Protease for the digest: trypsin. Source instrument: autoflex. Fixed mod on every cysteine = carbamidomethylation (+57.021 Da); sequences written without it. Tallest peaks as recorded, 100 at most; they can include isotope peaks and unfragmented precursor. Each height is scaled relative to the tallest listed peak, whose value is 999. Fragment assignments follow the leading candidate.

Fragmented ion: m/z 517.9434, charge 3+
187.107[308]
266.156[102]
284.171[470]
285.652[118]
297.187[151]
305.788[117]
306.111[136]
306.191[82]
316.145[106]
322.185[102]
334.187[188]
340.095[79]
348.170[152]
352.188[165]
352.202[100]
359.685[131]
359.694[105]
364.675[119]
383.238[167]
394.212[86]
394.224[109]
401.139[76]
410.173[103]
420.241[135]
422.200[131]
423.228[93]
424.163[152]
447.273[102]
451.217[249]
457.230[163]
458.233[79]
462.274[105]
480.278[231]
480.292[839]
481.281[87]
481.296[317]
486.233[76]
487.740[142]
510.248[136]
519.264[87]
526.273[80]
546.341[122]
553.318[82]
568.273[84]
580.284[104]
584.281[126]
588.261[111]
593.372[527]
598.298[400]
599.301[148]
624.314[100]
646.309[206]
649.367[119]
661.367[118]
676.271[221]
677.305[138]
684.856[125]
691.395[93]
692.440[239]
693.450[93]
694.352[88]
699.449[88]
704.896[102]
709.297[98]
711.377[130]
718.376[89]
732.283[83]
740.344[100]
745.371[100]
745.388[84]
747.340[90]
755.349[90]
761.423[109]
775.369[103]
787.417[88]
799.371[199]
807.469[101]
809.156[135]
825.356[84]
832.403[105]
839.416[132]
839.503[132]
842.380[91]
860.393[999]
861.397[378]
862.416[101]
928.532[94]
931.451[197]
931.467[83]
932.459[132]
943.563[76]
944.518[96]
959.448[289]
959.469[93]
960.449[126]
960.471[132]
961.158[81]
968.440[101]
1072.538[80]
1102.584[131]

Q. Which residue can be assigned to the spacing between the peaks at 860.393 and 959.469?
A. The spacing comes out at 99.076. That corresponds to valine (V), residue mass 99.068.

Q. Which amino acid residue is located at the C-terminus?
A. It is lysine (K).

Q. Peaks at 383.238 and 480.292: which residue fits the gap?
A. That is a gap of 97.054, so it matches proline (P) (residue mass 97.053).

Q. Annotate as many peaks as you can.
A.
284.171,y2 +HK
383.238,y3 +V
480.292,y4 +P
593.372,y5 +L
297.187,y5^2
692.440,y6 +V
807.469,y7 +D
322.185,b3 +LAH
598.298,b5 +EF
745.371,b6 +F
860.393,b7 +D
959.469,b8 +V
1072.538,b9 +L
580.284,b5-H2O
842.380,b7-H2O
694.352,b12-H2O^2
931.467,a8
334.187,internal PVH
410.173,internal FFD
447.273,internal LPVH
481.296,y4 isotope
599.301,b5 isotope
693.450,y6 isotope
861.397,b7 isotope

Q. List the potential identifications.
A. LAHEFFDVLPVHK
Estimated probability: 0.99
Close rivals: none in contention

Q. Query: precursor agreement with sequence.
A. The m/z should be 517.9488 in theory, so the error is -10.4 ppm.

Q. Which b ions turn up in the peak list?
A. b3, b5, b6, b7, b8 and b9.

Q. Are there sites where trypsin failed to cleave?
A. Missed sites: 0.

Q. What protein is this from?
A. Protein arginine methyltransferase NDUFAF7, mitochondrial (NDUFAF7, Q7L592), residues 213 to 225.